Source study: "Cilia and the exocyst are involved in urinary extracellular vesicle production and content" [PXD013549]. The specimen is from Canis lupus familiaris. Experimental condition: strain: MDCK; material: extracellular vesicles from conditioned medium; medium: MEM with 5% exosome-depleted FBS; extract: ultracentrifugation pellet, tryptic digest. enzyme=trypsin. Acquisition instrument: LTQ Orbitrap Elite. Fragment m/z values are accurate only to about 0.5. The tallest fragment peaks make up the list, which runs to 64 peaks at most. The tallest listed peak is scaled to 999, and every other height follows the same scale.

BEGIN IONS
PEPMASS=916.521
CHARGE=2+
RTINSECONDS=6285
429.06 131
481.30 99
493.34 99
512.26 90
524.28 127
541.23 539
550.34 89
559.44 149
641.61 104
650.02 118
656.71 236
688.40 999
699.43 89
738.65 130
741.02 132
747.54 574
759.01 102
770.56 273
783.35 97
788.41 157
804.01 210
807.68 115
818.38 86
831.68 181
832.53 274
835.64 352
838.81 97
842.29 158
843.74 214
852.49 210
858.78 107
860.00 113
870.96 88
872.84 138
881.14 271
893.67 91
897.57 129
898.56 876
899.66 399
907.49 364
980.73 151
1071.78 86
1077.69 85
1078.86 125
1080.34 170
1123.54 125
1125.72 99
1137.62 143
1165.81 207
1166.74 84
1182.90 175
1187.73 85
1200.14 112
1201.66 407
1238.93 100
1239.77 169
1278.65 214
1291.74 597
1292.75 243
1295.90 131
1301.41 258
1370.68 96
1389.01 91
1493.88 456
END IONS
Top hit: APGIPTGLEVLKDTPAPR
Chance of being right: 0.98
Could also be: none found
Molecular formula: C82H138N22O25; Monoisotopic mass: 1831.0203 Da; Bonds covered: 9 of 17; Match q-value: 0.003; Precursor neutral mass: 1831.027 Da
Annotation:
524.28 → y5-NH3
541.23 → y5
747.54 → y14 2+
804.01 → y15 2+
818.38 → b9-H2O
832.53 → y16 2+
881.14 → y17 2+
897.57 → y8
907.49 → prec-H2O 2+
1125.72 → y10
1238.93 → y11
1291.74 → b13
1292.75 → b13 isotope
1295.90 → y12
1493.88 → y14